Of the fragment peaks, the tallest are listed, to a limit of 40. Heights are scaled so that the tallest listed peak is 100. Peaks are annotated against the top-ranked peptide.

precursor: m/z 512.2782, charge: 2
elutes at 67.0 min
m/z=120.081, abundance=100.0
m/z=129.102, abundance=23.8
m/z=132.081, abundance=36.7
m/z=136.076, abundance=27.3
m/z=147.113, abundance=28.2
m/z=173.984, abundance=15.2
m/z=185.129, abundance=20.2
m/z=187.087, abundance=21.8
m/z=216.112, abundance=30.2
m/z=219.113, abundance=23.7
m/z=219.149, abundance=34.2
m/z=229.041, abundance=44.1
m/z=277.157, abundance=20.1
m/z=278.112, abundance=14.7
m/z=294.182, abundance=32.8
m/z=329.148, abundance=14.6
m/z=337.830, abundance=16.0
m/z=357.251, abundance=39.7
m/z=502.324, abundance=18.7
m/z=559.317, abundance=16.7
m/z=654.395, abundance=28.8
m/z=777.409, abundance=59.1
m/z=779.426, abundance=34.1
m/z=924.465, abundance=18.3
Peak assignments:
120.081 imm. F
129.102 y1-18
147.113 y1
219.113 int(FA)
219.149 a2
357.251 y3
559.317 y5
777.409 y7
924.465 y8
Rank 1: VFFASDPIK
ID confidence: confident
Modified residues: none
Calculated mass: 1022.5437 Da
Intensity explained: 48%
Bond coverage: 5 of 8
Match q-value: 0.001
Precursor neutral mass: 1022.542 Da

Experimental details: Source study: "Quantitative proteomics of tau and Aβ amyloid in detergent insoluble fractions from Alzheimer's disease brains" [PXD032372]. Material from Homo sapiens was analysed. Recorded for this sample: material: frontal cortex; clinical group: Alzheimer's disease. For digestion, trypsin was used. Tandem mass spectra were obtained on Orbitrap Eclipse by means of HCD fragmentation.